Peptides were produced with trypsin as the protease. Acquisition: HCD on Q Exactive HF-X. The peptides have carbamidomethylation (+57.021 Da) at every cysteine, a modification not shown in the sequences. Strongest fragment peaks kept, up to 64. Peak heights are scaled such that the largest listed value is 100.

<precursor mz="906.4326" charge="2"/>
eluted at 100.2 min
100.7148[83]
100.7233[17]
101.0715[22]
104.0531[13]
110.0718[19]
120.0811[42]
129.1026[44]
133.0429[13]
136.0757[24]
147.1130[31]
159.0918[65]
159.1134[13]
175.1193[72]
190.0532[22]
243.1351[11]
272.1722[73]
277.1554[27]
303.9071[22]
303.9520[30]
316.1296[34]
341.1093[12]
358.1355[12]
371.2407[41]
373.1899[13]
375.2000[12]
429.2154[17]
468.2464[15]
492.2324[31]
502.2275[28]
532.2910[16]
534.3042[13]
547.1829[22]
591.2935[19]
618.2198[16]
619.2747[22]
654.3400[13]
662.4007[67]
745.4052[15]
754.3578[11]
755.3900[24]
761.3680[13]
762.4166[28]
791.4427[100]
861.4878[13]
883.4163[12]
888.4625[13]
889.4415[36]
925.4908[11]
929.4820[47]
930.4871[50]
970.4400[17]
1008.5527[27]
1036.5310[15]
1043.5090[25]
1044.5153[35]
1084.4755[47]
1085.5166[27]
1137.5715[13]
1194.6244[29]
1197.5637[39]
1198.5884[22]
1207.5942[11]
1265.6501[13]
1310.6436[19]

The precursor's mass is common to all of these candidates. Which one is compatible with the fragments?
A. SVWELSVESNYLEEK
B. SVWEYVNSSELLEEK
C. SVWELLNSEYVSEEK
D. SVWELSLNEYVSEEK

C; SVWELLNSEYVSEEK.

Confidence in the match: 90%
Labelled peaks: y(1)-H2O = 129.1026 | immonium Y = 136.0757 | y(1) = 147.1130 | immonium W = 159.0918 | a(2) = 159.1134 | b(3) = 373.1899 | internal WEL = 429.2154 | y(4) = 492.2324 | b(4) = 502.2275 | y(5) = 591.2935 | y(6) = 754.3578 | y(7) = 883.4163 | b(8) = 929.4820 | b(8) iso1 = 930.4871 | y(8) = 970.4400 | y(9) = 1084.4755 | y(10) = 1197.5637 | y(11) = 1310.6436